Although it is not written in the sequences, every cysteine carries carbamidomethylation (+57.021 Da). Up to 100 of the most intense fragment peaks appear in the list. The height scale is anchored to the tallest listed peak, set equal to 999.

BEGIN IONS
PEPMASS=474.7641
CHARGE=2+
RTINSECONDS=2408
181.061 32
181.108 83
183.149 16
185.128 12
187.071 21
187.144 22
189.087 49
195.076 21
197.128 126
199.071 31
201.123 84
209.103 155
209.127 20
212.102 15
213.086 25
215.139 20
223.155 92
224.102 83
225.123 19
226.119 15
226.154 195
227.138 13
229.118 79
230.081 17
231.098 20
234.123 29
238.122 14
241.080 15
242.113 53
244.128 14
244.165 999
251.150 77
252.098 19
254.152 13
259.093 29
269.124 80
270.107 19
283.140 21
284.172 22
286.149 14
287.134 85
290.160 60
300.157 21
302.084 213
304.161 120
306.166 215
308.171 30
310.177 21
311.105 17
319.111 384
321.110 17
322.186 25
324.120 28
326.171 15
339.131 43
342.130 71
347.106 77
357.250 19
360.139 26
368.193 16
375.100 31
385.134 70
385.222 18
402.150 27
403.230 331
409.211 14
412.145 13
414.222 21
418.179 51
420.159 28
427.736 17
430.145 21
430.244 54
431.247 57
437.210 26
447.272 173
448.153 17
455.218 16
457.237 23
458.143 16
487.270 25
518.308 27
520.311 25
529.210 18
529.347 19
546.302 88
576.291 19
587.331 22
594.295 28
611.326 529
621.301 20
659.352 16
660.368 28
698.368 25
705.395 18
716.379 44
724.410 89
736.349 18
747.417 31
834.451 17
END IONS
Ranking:
1. (-17.03)-QLLHAVER - more likely than not, 70%
2. something unlisted - less likely, 30%
Neutral mass: 947.514 Da
Peak annotations: a2+ (197.13), b2+ (225.12), y2-H2O+ (286.15), y2-NH3+ (287.13), internal AVE (300.16), y2+ (304.16), y5++ (306.17), internal HAV (308.17), internal LHA (322.19), y3-H2O+ (385.22), y3+ (403.23), y4-NH3+ (457.24), a5+ (518.31), b5+ (546.30), y5-NH3+ (594.30), y5+ (611.33), y6+ (724.41)

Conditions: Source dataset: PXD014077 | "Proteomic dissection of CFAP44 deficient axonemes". The sample material stems from Leishmania mexicana MHOM/GT/2001/U1103. Recorded for this sample: strain: MHOM/GT/2001/U1103 Cas9 T7; material: flagellar skeletons (axonemes) of promastigotes; genotype: parental (Cas9 T7); extract: detergent- and salt-insoluble flagellar skeleton fraction. Protein cleavage by trypsin. Instrument and fragmentation method: Q Exactive, HCD.